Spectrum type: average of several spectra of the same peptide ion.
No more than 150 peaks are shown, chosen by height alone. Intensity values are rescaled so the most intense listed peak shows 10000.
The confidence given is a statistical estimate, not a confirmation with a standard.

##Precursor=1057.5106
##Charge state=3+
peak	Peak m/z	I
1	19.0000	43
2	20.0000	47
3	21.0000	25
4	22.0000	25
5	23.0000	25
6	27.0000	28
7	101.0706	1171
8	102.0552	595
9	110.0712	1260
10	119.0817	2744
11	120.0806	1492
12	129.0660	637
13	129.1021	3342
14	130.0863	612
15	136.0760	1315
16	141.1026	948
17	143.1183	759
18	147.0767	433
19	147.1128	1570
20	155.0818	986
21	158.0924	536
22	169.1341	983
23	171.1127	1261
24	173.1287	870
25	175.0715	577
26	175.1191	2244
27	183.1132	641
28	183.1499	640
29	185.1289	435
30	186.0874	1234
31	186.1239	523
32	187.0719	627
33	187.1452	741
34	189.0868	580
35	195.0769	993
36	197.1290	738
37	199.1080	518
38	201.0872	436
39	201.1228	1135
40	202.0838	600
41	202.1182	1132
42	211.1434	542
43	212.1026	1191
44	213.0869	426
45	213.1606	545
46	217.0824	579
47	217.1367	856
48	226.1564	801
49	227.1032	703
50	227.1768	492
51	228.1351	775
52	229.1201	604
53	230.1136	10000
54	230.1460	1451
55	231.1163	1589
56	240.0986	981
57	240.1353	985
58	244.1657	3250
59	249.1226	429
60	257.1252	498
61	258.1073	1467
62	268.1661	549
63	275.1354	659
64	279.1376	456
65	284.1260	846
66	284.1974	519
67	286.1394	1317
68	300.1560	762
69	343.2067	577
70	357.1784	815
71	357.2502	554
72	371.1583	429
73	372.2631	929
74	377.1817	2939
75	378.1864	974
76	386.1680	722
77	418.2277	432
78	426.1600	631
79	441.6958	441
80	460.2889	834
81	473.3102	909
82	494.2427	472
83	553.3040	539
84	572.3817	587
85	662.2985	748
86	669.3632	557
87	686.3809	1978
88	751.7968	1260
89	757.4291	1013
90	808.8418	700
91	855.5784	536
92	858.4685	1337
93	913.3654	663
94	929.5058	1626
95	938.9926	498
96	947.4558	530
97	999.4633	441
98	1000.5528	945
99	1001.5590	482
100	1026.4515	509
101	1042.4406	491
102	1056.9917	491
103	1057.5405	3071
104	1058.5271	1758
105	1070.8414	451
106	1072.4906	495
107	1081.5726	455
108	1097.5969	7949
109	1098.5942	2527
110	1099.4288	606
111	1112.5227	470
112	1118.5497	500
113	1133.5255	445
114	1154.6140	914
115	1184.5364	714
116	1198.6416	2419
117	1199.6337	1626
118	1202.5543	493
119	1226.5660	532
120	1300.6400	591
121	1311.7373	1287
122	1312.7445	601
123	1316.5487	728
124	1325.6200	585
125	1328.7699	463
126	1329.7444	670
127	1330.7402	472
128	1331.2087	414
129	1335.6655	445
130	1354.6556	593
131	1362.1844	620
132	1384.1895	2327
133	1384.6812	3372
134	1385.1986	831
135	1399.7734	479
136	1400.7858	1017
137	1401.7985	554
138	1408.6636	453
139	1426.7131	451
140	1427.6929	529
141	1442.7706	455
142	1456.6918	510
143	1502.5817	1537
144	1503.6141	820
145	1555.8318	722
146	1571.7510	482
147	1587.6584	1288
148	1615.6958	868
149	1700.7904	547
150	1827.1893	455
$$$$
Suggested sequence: SSTQPASDIYEDEGILMITPAATAPELTAR with a sodium ion in place of a proton (+21.982 Da); the site is not settled
Reliability: very likely
Other candidates: -
From protein: Leu/Ile/Val-binding protein (livJ, P0AD96)
Location: 103-132
Fragment annotation: imm. Q at 101.0706, imm. E at 102.0552, imm. Y at 136.0760, a(2) at 147.0767, y(1)-17 at 158.0924, b(2) at 175.0715, y(1) at 175.1191, internal-PAA at 240.1353, b(3)-18 at 258.1073, internal-GIL at 284.1974, internal-PASD at 371.1583, b(4)-18 at 386.1680, y(4) at 460.2889, y(6)-17 at 669.3632, y(6) at 686.3809, y(7) at 757.4291, y(8) at 858.4685, y(9) at 929.5058, y(18)^2 at 938.9926, y(10) at 1000.5528, y(10) M+1 at 1001.5590, y(11) at 1097.5969, y(11) M+1 at 1098.5942, y(12) at 1198.6416, y(12) M+1 at 1199.6337, y(13) at 1311.7373, y(13) M+1 at 1312.7445, y(25)^2 at 1335.6655, y(26)^2 at 1384.1895, y(26)^2 M+1 at 1384.6812, y(26)^2 M+2 at 1385.1986, y(14) at 1442.7706, b(14) at 1502.5817, y(15) at 1555.8318, b(15) at 1615.6958

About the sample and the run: Sample from Escherichia coli. Precursors were fragmented using HCD.